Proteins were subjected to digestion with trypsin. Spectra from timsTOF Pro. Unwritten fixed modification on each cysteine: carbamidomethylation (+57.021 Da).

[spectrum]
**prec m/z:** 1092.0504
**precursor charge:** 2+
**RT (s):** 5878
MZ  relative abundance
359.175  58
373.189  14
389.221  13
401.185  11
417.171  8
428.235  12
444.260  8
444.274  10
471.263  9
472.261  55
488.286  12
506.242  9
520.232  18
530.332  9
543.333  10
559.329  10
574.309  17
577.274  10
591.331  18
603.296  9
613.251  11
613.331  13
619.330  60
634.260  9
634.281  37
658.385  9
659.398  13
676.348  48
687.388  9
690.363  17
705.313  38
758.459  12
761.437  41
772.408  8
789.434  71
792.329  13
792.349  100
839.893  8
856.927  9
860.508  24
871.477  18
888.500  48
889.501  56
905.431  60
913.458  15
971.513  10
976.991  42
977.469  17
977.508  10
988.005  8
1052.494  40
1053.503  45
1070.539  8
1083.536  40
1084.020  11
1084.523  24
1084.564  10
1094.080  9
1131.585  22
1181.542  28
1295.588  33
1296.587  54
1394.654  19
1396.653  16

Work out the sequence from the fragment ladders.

Precursor (2+) at m/z 1092.0504: neutral mass 2182.086 Da.

y series, C-terminal end first, starting from the mass of water plus a proton (19.018):
y ion 520.232: +501.214 = a stretch that the mass alone does not identify
y ion 634.281: +114.049 = N
y ion 705.313: +71.032 = A
y ion 792.349: +87.036 = S
y ion 905.431: +113.082 = L/I
y ion 1052.494: +147.063 = F
y ion 1181.542: +129.048 = E
y ion 1295.588: +114.046 = N
y ion 1394.654: +99.066 = V
The whole peptide (MH+) lies 788.44 above the last y ion, matching a stretch that the mass alone does not identify

b series, read from the N-terminus, beginning at a proton (1.007):
b ion 359.175: +358.168 = a stretch that the mass alone does not identify
b ion 472.261: +113.086 = L/I
b ion 619.330: +147.069 = F
b ion 676.348: +57.018 = G
b ion 789.434: +113.086 = L/I
b ion 888.500: +99.066 = V
b ion 1131.585: +243.085 = a gap that may be D + Q, or E + N, or G + W (this step gives no order)

Together the steps give [358.168]LFGLVNEFLSAN[501.214], with each open stretch written as its mass. Any L could be I.

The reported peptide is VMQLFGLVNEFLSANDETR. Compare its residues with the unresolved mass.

VMQ accounts for the 358.168 gap (calc. 358.167).
DETR accounts for the 501.214 gap (calc. 501.218).
The peptide's calculated mass is 2182.073 Da.

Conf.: 99%
Annotated peaks: 359.18 [b3+], 373.19 [int. MQL], 389.22 [int. QLF], 444.26 [a4+], 472.26 [b4+], 520.23 [y4+], 591.33 [a5+], 619.33 [b5+], 634.28 [y5+], 676.35 [b6+], 705.31 [y6+], 761.44 [a7+], 772.41 [b7-NH3+], 789.43 [b7+], 792.35 [y7+], 860.51 [a8+], 871.48 [b8-NH3+], 888.50 [b8+], 905.43 [y8+], 976.99 [y17++], 1052.49 [y9+], 1053.50 [y9+ 13C], 1083.54 [prec-NH3++], 1131.59 [b10+], 1181.54 [y10+], 1295.59 [y11+], 1394.65 [y12+]